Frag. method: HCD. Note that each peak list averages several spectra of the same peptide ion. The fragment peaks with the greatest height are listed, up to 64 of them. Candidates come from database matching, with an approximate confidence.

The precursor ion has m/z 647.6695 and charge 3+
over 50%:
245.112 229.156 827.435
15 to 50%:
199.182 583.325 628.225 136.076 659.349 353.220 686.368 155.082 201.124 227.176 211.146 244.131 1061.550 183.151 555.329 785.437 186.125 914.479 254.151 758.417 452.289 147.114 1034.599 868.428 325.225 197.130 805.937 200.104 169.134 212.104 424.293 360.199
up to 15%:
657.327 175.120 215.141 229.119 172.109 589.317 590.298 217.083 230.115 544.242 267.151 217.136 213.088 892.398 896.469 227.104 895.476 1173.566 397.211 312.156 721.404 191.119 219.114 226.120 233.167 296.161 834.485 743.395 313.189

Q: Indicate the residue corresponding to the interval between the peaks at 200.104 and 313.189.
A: The spacing comes out at 113.085. That corresponds to leucine or isoleucine (L/I), residue mass 113.084.

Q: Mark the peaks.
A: {"y1": 147.114, "y5": 555.329, "y6": 686.368, "y7": 785.437, "y8": 914.479, "y9": 1061.550, "b2": 200.104, "b3": 313.189, "y8-H2O": 896.469, "b3-NH3": 296.161, "b5-H2O": 589.317, "b5-NH3": 590.298, "a2": 172.109}

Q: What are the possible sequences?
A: QALFFATTFEVMGHLTK
Reliability: almost certain

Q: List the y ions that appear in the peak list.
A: y1, y5, y6, y7, y8 and y9.

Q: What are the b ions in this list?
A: b2 and b3.

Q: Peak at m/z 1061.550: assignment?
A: m/z 1061.550 is labelled y9, which refers to the last 9 residues (FEVMGHLTK), charge 1+.